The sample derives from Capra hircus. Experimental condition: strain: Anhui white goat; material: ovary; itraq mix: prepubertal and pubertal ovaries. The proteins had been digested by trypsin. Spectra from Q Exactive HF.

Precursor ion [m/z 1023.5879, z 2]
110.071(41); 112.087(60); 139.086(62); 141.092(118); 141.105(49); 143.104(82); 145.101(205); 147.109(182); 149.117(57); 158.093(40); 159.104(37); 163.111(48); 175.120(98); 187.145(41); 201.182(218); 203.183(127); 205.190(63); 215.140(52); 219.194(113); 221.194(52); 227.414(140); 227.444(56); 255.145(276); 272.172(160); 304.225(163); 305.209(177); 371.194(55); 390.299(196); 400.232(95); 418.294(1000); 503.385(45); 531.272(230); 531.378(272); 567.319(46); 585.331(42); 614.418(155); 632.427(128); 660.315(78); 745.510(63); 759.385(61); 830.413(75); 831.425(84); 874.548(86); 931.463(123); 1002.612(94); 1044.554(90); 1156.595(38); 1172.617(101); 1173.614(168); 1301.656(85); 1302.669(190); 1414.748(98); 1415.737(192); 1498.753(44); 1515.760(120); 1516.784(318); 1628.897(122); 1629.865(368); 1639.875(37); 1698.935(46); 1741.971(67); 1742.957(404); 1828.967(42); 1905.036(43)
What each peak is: 112.09 [R-NH3 immonium]; 158.09 [y1-NH3]; 175.12 [y1]; 187.15 [internal LT-CO]; 215.14 [internal LT]; 255.15 [y2-NH3]; 272.17 [y2]; 371.19 [internal LEQ]; 390.30 [a1]; 400.23 [y4]; 418.29 [b1]; 503.39 [a2]; 531.27 [y5]; 531.38 [b2]; 614.42 [b3-H2O]; 632.43 [b3]; 660.32 [y6]; 745.51 [b4]; 759.39 [y7]; 830.41 [y8]; 874.55 [b5]; 931.46 [y9]; 1002.61 [b6]; 1044.55 [y10]; 1172.62 [y11]; 1301.66 [y12]; 1414.75 [y13]; 1498.75 [y14-NH3]; 1515.76 [y14]; 1628.90 [y15]
Peptide candidates:
1. [iTRAQ8plex]-LLTLEQLTAVEMGAPR - high, 90%
PTMs: an iTRAQ 8-plex tag on the N-terminus
Calculated mass: 2045.1498 Da
Mass error: +5.6 ppm
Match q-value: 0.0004
Stretches of unproven order: G13-A14